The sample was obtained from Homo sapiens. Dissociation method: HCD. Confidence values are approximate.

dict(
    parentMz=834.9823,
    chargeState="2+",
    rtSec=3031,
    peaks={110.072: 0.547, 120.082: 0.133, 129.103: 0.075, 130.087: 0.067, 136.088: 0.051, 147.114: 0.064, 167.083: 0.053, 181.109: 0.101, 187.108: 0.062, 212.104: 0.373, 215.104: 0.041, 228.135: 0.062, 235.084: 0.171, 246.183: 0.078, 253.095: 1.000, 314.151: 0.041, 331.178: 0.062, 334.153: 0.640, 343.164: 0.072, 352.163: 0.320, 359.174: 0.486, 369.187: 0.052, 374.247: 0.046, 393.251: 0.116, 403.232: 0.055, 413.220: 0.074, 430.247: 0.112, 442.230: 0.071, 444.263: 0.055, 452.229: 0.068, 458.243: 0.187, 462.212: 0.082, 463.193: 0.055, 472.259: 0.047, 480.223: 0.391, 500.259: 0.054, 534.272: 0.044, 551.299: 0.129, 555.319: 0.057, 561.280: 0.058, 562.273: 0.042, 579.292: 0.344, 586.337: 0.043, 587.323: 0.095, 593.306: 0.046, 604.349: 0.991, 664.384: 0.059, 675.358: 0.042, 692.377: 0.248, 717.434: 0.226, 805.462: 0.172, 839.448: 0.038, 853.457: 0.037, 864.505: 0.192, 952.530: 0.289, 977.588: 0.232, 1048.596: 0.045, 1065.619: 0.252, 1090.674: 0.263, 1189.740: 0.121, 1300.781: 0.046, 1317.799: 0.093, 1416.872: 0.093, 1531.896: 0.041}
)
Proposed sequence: HDVQVILFLPNFVK
Reliability: 99%
Other candidates: none close
Modified residues: none
Molecular formula: C81H125N19O19
Precursor error: +6.1 ppm
Cleavages seen: 12 of 13
Observed mass: 1667.950 Da
Residues whose order the peaks leave open: P10-N11
Peak assignments:
b2 253.10
y5 604.35
b3-H2O 334.15
immonium H 110.07
int(PNF) 359.17
b4 480.22
int(PN) 212.10
b5 579.29
b3 352.16
b8 952.53
y9 1090.67
b9 1065.62
b6 692.38
y8 977.59
y6 717.43
y7 864.51
int(PNFV) 458.24
b7 805.46
b2-H2O 235.08
immonium F 120.08
a5 551.30
y10 1189.74
y3 393.25
y5-NH3 587.32
y11 1317.80
y12 1416.87
b4-H2O 462.21
y2 246.18
y1-H2O 129.10
int(DVQ) 343.16
int(DVQV) 442.23
a4 452.23
y1-NH3 130.09
y1 147.11
int(DV-CO) 187.11
int(VQ) 228.14
a6 664.38
b5-H2O 561.28
b4-NH3 463.19
b7 2+ 403.23
int(FLPN) 472.26
int(ILF) 374.25
y11-NH3 1300.78
b9-NH3 1048.60
y13 1531.90
int(DV) 215.10